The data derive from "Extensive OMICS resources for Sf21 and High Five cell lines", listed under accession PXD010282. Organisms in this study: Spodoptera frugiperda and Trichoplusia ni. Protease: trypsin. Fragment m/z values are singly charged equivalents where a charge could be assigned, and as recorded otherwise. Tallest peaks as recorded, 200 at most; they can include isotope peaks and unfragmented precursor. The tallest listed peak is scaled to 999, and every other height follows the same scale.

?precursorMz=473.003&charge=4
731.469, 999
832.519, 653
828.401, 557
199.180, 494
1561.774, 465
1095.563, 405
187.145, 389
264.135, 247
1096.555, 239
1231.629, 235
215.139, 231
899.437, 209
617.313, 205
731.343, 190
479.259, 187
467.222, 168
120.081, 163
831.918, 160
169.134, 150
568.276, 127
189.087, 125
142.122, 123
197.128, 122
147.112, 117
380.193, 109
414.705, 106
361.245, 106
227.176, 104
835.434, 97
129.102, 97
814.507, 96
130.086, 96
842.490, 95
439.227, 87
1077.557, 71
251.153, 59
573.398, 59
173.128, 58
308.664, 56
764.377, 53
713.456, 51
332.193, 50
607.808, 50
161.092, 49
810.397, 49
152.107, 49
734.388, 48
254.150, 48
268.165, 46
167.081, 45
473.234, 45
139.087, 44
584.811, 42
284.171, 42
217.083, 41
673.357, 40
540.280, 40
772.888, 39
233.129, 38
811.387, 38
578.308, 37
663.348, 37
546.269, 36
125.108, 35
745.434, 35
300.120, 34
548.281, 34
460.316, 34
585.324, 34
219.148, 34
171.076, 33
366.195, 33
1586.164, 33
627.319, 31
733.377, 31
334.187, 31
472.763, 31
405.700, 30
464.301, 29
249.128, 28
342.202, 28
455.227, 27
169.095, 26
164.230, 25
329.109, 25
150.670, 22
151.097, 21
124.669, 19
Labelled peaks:
ion	m/z
y1 +K	147.112
y3 +GQ	332.193
y4 +F	479.259
y5++ +H	308.664
y6 +N[+0.9840]	731.343
y7 +P	828.401
y7++	414.705
y8 +A	899.437
y10 +PV	1095.563
y10++	548.281
y12++ +LH	673.357
y14 +SE	1561.774
y15++ +T	831.918
b2 +IL	227.176
y1-H2O	129.102
y1-NH3	130.086
y7-NH3	811.387
y14-NH3++	772.888
a2	199.180
int PVA	268.165
int HPV	334.187
int ELH	380.193
int SELH	467.222
imm F	120.081
Peptide call: ILTSELHPVAPN[+0.9840]HFGQK (fairly high)
Calculated mass: 1887.9843 Da; Backbone bonds with an ion: 11 of 16; Protein match: Uracil phosphoribosyltransferase homolog (LOC113502388, A0A7E5WH92); Location: 202-218; Taxon: Trichoplusia ni; Precursor neutral mass: 1887.983 Da